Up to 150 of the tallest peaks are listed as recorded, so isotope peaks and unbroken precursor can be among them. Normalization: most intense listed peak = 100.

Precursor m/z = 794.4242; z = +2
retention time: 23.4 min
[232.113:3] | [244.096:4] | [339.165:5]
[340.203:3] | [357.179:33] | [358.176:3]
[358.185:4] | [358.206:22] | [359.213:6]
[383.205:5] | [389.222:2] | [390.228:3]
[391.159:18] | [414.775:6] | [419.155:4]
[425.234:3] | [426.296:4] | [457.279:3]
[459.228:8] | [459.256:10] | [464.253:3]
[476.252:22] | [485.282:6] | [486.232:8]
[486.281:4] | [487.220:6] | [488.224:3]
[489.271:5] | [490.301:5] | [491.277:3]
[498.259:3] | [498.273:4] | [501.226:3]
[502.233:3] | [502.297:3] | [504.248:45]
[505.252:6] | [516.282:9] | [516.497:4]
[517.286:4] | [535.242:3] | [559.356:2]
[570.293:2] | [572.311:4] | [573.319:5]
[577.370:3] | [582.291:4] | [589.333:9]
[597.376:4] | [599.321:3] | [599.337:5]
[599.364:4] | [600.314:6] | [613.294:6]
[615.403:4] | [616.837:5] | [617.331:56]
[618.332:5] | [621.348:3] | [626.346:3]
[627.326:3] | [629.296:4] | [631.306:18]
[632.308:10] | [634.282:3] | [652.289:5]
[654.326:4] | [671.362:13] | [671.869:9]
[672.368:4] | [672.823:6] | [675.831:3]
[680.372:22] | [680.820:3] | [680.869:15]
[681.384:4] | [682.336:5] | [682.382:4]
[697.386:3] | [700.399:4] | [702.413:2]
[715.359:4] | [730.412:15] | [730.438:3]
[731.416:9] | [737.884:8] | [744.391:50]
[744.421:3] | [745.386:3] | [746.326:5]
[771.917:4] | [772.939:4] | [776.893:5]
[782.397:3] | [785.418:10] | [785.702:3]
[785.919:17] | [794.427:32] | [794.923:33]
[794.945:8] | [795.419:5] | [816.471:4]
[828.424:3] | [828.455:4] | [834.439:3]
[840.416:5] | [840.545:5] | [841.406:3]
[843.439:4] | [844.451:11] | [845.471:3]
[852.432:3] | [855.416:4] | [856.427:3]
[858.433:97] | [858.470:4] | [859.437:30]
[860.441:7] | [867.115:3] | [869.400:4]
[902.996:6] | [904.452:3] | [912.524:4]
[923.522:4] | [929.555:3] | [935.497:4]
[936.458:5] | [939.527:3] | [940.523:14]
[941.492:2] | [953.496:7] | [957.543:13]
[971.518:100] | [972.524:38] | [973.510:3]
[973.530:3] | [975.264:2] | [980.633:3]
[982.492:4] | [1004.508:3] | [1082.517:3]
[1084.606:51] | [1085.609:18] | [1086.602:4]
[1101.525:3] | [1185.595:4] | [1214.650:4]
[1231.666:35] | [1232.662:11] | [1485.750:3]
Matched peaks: internal-DQ (244.096), b3-H2O+ (339.165), b3+ (357.179), b3+ 13C (358.185), y3+ (358.206), y3+ 13C (359.213), internal-QFL (389.222), y4+ (459.256), a4+ (476.252), b4-H2O+ (486.232), b4-NH3+ (487.220), b4-NH3+ 13C (488.224), y5-H2O+ (498.273), b4+ (504.248), b4+ 13C (505.252), y5+ (516.282), y5+ 13C (517.286), a5+ (589.333), b5-H2O+ (599.321), b5-NH3+ (600.314), y6-H2O+ (613.294), b5+ (617.331), b5+ 13C (618.332), y6+ (631.306), y6+ 13C (632.308), y12-H2O++ (671.362), y12-H2O++ 13C (671.869), y12-H2O++ 13C2 (672.368), y12++ (680.372), y12++ 13C (680.869), b6+ (730.412), b6+ 13C (731.416), y13++ (737.884), y7+ (744.391), p-H2O++ (785.418), p-NH3++ (785.919), p++ (794.427), p++ 13C (794.923), p++ 13C2 (795.419), y8-H2O+ (840.416), y8-NH3+ (841.406), b7+ (844.451), y8+ (858.433), y8+ 13C (859.437), y8+ 13C2 (860.441), b8-H2O+ (939.527), b8-NH3+ (940.523), y9-H2O+ (953.496), b8+ (957.543), y9+ (971.518), y9+ 13C (972.524), y9+ 13C2 (973.530), y10+ (1084.606), y10+ 13C (1085.609), y11-NH3+ (1214.650), y11+ (1231.666), y11+ 13C (1232.662)
Best match: IDQFLINLDGTPNK 99%
Precursor mass error: +2.2 ppm
Share of listed intensity explained: 73%
Cleavages seen: 11 of 13
Measured neutral mass: 1586.834 Da
Residues whose order the peaks leave open: P12-K14

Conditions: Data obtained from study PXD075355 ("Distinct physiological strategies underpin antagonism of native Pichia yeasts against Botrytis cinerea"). Species listed for the study: Pichia kudriavzevii and Pichia kluyveri. The sample: material: cells from culture; treatment: mono-culture. The proteins were cleaved with trypsin. The instrument used was timsTOF Pro.